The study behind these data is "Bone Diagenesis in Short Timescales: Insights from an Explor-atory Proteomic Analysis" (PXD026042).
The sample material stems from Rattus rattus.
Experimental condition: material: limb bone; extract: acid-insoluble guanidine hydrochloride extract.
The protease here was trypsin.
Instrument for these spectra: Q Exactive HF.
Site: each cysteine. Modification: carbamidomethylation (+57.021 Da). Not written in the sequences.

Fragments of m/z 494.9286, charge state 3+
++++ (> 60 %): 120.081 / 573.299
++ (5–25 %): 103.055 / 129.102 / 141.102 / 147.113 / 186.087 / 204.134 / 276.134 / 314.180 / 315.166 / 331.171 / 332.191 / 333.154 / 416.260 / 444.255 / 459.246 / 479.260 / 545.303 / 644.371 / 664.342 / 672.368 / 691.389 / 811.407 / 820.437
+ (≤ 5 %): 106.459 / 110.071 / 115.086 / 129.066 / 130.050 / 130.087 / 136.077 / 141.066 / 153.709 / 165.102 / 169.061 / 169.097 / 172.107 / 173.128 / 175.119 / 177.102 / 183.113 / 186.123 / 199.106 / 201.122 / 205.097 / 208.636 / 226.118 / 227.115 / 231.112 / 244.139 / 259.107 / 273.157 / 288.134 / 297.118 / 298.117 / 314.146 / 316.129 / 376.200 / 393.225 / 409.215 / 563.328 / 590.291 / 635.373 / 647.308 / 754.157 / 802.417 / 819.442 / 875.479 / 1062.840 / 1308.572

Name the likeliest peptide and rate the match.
{"SRSIEVFGQFQGK": "firm, 99%"}

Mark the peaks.
Imm-F = 120.081; b5 = 573.299; b6 = 672.368; a5 = 545.303; y6 = 664.342; y2 = 204.134; internal-GQ = 186.087; y4 = 479.260; y1-H2O = 129.102; y3-NH3 = 315.166; internal-FGQ = 333.154; a6 = 644.371; internal-QF = 276.134; y3-H2O = 314.180; y3 = 332.191; b4 = 444.255; a4 = 416.260; b3 = 331.171; y1 = 147.113; y7 = 811.407; b7 = 819.442; y1-NH3 = 130.087; y5-NH3 = 590.291; b2-NH3 = 227.115; b2 = 244.139; b7-NH3 = 802.417; internal-SI-H2O = 183.113; y2-H2O = 186.123; y6-NH3 = 647.308; internal-FG-CO = 177.102; internal-SI-CO = 173.128; internal-FG = 205.097; b3-NH3 = 314.146; internal-SI = 201.122